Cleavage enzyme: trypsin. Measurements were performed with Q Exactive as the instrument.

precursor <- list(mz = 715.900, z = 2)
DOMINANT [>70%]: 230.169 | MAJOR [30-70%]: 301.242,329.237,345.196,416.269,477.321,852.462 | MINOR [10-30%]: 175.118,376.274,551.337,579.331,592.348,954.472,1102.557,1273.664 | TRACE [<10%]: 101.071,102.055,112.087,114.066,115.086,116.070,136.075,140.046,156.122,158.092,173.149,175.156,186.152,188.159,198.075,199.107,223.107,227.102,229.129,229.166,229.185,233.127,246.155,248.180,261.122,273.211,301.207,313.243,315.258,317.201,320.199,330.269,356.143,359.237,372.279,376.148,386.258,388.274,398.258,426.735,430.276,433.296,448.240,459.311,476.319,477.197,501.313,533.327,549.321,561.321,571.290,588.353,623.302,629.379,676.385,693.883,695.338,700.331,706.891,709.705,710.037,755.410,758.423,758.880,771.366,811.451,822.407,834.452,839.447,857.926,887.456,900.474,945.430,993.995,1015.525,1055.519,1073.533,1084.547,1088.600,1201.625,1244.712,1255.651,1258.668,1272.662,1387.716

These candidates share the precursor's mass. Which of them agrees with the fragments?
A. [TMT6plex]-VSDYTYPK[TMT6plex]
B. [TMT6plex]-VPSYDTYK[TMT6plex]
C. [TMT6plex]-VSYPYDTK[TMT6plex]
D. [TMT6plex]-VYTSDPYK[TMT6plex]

The answer is C.

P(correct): 99%
Ions assigned: 376.274: y1, 477.321: y2, 592.348: y3, 755.410: y4, 852.462: y5, 426.735: y5²⁺, 1015.525: y6, 1102.557: y7, 329.237: b1, 416.269: b2, 579.331: b3, 676.385: b4, 839.447: b5, 954.472: b6, 1055.519: b7, 459.311: y2-H2O, 834.452: y5-H2O, 1084.547: y7-H2O, 398.258: b2-H2O, 561.321: b3-H2O, 301.242: a1, 388.274: a2, 551.337: a3, 811.451: a5, 706.891: precursor-H2O²⁺, 233.127: internal YP-CO, 261.122: internal YP, 376.148: internal PYD, 477.197: internal PYDT, 136.075: immonium Y, 230.169: whole tag